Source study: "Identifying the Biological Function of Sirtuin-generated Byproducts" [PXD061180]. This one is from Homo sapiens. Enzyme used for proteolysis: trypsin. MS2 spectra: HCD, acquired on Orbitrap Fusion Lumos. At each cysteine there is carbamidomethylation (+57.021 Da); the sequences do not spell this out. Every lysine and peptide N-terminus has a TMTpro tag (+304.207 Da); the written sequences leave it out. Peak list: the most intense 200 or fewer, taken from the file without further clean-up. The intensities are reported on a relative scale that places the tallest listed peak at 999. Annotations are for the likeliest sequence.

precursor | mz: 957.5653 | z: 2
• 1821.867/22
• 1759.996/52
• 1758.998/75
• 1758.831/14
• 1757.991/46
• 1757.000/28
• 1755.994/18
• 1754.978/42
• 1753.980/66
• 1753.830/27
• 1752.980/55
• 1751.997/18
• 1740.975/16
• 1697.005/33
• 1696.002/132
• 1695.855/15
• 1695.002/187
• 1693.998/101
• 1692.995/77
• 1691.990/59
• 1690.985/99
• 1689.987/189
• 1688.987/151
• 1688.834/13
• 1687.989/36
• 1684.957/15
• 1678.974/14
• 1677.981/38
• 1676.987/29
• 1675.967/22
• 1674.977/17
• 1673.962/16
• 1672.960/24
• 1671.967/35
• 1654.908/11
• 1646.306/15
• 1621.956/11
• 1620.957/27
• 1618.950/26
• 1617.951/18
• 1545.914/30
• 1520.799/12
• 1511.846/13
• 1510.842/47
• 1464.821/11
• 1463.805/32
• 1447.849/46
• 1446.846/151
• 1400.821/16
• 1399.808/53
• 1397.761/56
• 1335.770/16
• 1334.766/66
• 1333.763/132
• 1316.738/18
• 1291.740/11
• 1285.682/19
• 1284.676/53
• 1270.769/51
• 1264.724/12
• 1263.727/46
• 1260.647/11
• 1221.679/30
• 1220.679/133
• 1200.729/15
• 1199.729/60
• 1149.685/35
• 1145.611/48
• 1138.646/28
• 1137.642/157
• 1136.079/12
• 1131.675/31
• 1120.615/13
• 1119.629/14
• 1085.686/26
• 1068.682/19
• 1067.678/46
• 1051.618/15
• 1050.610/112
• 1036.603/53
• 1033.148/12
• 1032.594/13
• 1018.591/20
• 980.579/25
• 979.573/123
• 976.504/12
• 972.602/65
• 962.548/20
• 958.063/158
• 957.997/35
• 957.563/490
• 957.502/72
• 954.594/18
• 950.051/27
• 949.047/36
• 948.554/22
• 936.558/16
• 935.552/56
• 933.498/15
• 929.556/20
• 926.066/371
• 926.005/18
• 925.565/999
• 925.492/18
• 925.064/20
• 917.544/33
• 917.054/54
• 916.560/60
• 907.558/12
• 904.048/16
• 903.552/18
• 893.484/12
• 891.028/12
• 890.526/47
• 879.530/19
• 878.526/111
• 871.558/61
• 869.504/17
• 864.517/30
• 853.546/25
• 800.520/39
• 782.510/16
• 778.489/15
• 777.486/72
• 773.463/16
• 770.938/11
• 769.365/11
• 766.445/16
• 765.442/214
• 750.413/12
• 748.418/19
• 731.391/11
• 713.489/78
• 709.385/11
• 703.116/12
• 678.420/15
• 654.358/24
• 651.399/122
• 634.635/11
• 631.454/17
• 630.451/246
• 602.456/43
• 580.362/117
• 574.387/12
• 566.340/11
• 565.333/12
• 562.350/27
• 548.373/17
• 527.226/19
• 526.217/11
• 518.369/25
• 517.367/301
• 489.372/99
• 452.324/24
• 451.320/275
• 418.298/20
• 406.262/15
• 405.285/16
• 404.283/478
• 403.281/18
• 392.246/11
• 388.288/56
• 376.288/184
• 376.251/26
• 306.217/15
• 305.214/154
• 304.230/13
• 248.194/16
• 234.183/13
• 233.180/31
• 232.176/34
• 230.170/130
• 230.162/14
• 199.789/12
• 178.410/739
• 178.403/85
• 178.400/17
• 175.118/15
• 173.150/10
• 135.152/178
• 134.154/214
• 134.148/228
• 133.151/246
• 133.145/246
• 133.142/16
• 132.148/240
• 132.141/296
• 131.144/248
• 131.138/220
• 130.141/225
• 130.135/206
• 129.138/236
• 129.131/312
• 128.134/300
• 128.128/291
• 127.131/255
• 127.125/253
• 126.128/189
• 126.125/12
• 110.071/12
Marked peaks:
y1 +K	451.320
y2 +E	580.362
y3 +A	651.399
y4 +N	765.442
y5 +L	878.526
y6 +T	979.573
y7 +A	1050.610
y8 +S	1137.642
y9 +M[+15.9949]	1284.676
y10 +L	1397.761
y11 +I	1510.842
b1 +V	404.283
b2 +I	517.367
b3 +L	630.451
b4 +M[+15.9949]	777.486
b5 +S	864.517
b6 +A	935.552
b7 +T	1036.603
b8 +L	1149.685
b9 +N	1263.727
b11 +AE	1463.805
y2-H2O	562.350
y4-NH3	748.418
y6-NH3	962.548
y7-H2O	1032.594
y8-H2O	1119.629
y8-NH3	1120.615
y9-CH4SO	1220.679
y10-CH4SO	1333.763
y11-CH4SO	1446.846
b4-CH4SO	713.489
b5-CH4SO	800.520
b6-CH4SO	871.558
b7-CH4SO	972.602
b7-H2O	1018.591
b8-CH4SO	1085.686
b8-H2O	1131.675
b9-CH4SO	1199.729
b10-CH4SO	1270.769
b11-CH4SO	1399.808
a1	376.288
a2	489.372
a3	602.456
a6	907.558
p-CH4SO++	925.565
p-H2O++	948.554
p-NH3++	949.047
p++	957.563
tag ion	305.214
tag reporter	126.125
tag reporter	126.128
tag reporter	127.125
tag reporter	127.131
tag reporter	128.128
tag reporter	128.134
tag reporter	129.131
tag reporter	129.138
tag reporter	130.135
tag reporter	130.141
tag reporter	131.138
tag reporter	131.144
tag reporter	132.141
tag reporter	132.148
tag reporter	133.142
tag reporter	133.145
tag reporter	133.151
tag reporter	134.148
tag reporter	134.154
tag reporter	135.152
tag ion isotope	306.217
b1 isotope	405.285
y1 isotope	452.324
b2 isotope	518.369
b3 isotope	631.454
y4 isotope	766.445
b4 isotope	778.489
y5 isotope	879.530
p-CH4SO++ isotope	926.066
b6 isotope	936.558
p++ isotope	958.063
y6 isotope	980.579
y7 isotope	1051.618
y8 isotope	1138.646
b9-CH4SO isotope	1200.729
y9-CH4SO isotope	1221.679
b9 isotope	1264.724
y9 isotope	1285.682
y10-CH4SO isotope	1334.766
y10-CH4SO 2nd isotope	1335.770
b11-CH4SO isotope	1400.821
y11-CH4SO isotope	1447.849
b11 isotope	1464.821
y11 isotope	1511.846
Best hit: VILM[+15.9949]SATLNAEK
Confidence: 0.99
Formula: C72[13C]14H150N16[15N]4O25S
Theoretical neutral mass: 1913.1153 Da
Precursor mass error: +0.4 ppm
Matched intensity: 73%
Cleavages seen: 11 of 11
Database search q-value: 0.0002
Protein: ATP-dependent DNA/RNA helicase DHX36 (DHX36, Q9H2U1)
Protein positions: 362-373
Protein's organism: Homo sapiens